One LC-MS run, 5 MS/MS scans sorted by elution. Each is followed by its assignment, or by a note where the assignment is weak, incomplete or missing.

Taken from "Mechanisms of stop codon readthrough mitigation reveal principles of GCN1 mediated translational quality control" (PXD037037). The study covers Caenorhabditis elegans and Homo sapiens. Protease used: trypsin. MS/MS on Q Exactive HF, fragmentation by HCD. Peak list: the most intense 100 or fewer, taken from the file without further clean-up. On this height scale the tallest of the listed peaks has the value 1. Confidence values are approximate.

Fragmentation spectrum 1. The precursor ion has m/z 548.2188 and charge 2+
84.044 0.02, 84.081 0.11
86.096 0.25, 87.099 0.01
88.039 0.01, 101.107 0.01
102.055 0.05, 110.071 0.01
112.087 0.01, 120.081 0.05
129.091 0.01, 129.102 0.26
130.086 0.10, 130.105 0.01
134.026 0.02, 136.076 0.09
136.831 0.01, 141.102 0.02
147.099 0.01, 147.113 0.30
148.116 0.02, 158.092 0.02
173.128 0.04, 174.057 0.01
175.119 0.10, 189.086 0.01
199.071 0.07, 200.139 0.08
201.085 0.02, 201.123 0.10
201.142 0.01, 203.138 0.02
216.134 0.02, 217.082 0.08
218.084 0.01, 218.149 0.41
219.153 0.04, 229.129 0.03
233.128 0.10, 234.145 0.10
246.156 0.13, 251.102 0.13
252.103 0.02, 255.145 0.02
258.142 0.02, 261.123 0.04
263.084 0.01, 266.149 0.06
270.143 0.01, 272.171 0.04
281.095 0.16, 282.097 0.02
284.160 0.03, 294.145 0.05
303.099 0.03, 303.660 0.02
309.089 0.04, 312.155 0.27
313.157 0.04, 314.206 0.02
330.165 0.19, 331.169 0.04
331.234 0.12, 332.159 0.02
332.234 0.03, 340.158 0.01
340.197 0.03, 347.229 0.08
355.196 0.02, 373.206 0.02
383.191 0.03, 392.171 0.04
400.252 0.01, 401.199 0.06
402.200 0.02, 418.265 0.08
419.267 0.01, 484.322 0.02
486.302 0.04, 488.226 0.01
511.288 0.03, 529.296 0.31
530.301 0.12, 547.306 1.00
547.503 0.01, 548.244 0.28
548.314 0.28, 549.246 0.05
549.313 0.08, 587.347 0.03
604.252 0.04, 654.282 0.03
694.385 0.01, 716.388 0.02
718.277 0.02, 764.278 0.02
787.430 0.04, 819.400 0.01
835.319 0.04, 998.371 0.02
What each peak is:
y1: 175.119
y3: 392.171
y5: 604.252
y6: 764.278
y7: 835.319
y8: 998.371
b2: 261.123
b3: 332.159
y1-NH3: 158.092
a2: 233.128
D immonium: 88.039
R-NH3 immonium: 112.087
Y immonium: 136.076
Candidates, best first:
* PYAC[+57.0215]PDC[+57.0215]GR [fair, 70%]

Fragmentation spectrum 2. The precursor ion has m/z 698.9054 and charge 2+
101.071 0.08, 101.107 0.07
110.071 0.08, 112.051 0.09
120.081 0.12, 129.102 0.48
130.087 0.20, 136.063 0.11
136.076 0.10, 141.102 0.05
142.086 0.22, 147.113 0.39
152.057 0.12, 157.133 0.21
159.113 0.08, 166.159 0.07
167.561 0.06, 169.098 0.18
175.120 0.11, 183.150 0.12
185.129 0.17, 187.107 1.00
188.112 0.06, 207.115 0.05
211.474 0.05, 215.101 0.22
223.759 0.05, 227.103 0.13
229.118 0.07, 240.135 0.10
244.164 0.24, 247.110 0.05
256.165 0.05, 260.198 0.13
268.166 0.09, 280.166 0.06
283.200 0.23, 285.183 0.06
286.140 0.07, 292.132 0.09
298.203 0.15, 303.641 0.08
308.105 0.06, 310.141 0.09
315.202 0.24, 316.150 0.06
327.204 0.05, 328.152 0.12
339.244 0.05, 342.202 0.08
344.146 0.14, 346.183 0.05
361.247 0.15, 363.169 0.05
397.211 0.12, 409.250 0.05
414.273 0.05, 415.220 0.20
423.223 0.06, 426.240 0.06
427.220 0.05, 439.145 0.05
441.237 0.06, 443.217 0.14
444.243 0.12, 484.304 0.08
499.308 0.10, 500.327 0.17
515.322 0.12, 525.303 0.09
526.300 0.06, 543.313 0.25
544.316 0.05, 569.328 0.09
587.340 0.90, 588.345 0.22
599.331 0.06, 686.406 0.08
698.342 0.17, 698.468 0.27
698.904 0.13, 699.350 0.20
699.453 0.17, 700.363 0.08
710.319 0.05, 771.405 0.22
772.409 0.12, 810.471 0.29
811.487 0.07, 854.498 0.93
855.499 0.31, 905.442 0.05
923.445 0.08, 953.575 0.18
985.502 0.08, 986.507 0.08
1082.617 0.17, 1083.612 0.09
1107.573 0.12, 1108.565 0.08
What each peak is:
y1: 147.113
y2: 260.198
y3: 361.247
y5: 587.340
y6: 686.406
y8: 854.498
y9: 953.575
y10: 1082.617
b2: 315.202
b3: 444.243
b4: 543.313
b7: 810.471
y1-H2O: 129.102
y1-NH3: 130.087
y5-H2O: 569.328
b3-H2O: 426.240
b3-NH3: 427.220
b4-H2O: 525.303
a1: 159.113
a4: 515.322
prec^2: 698.904
internal VPA: 268.166
internal PET-H2O: 310.141
internal PET: 328.152
internal PETL: 441.237
K immonium: 101.107
b4 isotope: 544.316
y5 isotope: 588.345
y8 isotope: 855.499
y10 isotope: 1083.612
Candidates, best first:
* K[+58.0055]KEVPAVPETLK [fair, 65%]
* KK[+58.0055]EVPAVPETLK [speculative, 10%]

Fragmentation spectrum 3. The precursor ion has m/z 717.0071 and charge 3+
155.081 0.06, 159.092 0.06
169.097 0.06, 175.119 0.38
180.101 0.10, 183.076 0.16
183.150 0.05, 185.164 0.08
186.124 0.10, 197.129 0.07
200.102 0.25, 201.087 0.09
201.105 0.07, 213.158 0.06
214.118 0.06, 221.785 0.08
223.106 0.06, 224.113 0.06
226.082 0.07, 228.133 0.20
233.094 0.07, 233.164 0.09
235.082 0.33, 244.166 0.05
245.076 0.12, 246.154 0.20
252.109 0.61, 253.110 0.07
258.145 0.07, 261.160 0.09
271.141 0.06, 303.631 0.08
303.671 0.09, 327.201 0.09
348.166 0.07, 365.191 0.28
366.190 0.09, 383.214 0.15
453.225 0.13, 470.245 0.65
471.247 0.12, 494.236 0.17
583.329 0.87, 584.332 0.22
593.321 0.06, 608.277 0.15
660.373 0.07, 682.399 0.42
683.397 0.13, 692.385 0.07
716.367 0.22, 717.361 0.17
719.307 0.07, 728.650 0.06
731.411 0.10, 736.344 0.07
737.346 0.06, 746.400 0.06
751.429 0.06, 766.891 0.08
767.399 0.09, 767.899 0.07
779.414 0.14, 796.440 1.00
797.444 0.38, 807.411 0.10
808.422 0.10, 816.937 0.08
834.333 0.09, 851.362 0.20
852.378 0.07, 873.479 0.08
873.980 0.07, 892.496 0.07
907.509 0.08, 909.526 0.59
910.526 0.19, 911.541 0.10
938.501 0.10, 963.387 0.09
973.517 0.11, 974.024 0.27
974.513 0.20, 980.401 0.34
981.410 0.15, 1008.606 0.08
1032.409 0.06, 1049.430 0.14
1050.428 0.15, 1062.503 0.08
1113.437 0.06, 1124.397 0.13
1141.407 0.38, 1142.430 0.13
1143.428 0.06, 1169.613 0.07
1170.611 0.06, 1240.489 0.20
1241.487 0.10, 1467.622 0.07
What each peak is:
y1: 175.119
y2: 246.154
y3: 383.214
y4: 470.245
y5: 583.329
y6: 682.399
y7: 796.440
y8: 909.526
y9: 1008.606
b2: 252.109
b3: 365.191
b4: 494.236
b5: 608.277
b6: 736.344
b7: 851.362
b8: 980.401
y4-NH3: 453.225
y7-NH3: 779.414
y8-NH3: 892.496
b2-NH3: 235.082
b3-NH3: 348.166
b6-NH3: 719.307
b7-NH3: 834.333
b8-NH3: 963.387
a2: 224.113
internal VL-CO: 185.164
internal NV-CO: 186.124
internal VL: 213.158
internal NV: 214.118
internal LN: 228.133
internal DE: 245.076
internal VLN: 327.201
b2 isotope: 253.110
y4 isotope: 471.247
y5 isotope: 584.332
y6 isotope: 683.397
b6 isotope: 737.346
y7 isotope: 797.444
y8 isotope: 910.526
b8 isotope: 981.410
Candidates, best first:
* NHIENQDEC[+57.0215]VLNVISHAR via the M+1 peak [tentative, 50%]

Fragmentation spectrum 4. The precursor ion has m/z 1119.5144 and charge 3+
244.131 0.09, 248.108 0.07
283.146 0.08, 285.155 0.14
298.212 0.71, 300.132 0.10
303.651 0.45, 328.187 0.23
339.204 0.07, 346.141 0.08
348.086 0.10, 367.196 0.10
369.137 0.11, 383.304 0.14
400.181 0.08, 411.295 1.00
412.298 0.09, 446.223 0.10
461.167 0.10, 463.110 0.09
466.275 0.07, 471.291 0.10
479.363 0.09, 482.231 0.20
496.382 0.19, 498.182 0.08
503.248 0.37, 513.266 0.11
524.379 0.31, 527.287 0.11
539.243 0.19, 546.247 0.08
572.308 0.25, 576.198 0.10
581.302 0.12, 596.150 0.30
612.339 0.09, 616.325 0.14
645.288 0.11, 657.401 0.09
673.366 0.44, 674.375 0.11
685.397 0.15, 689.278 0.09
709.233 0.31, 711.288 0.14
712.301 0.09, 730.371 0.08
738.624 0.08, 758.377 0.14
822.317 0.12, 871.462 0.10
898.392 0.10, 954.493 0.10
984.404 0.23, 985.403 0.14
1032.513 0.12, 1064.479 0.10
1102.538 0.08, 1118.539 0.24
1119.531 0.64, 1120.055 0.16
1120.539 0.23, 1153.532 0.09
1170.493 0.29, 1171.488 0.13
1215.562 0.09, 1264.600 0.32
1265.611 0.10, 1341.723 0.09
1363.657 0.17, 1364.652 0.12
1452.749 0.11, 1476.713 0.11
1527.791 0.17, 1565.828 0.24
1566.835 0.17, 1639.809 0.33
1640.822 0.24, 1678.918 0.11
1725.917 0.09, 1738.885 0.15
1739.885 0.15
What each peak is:
y3: 367.196
y4: 482.231
y5: 539.243
y7: 711.288
y9: 984.404
y10: 1170.493
b3: 328.187
y9 isotope: 985.403
y10 isotope: 1171.488
Candidates, best first:
* VIDVAC[+57.0215]GSGDAQTLAVTENGQVWSWGDGDYGK via the M+1 peak [tentative, 50%]
* VIDVAC[+57.0215]GSGDAQTLAVTEN[+0.9840]GQVWSWGDGDYGK [speculative, 10%]

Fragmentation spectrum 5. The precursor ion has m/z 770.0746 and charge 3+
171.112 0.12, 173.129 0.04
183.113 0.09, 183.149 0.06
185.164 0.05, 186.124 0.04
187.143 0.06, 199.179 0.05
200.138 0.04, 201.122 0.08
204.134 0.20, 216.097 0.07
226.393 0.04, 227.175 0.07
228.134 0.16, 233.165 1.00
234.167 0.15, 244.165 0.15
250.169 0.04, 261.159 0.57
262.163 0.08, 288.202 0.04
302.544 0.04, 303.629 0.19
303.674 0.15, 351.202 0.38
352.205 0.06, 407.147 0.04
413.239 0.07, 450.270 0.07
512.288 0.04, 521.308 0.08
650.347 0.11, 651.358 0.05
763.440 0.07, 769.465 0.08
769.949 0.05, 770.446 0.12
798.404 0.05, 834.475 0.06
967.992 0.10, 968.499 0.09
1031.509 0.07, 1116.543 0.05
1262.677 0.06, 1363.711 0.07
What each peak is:
y2: 204.134
y3: 351.202
y4: 450.270
y5: 521.308
y6: 650.347
y7: 763.440
y8: 834.475
y11: 1262.677
y12: 1363.711
y18^2: 967.992
b2: 261.159
y2-H2O: 186.124
a2: 233.165
internal IG: 171.112
internal LN-CO: 200.138
internal NT: 216.097
internal LN: 228.134
internal LEAV: 413.239
a2 isotope: 234.167
b2 isotope: 262.163
y3 isotope: 352.205
y18^2 isotope: 968.499
Candidates, best first:
* LFIGGLNTETNEK[+57.0215]ALEAVFGK [fair, 70%]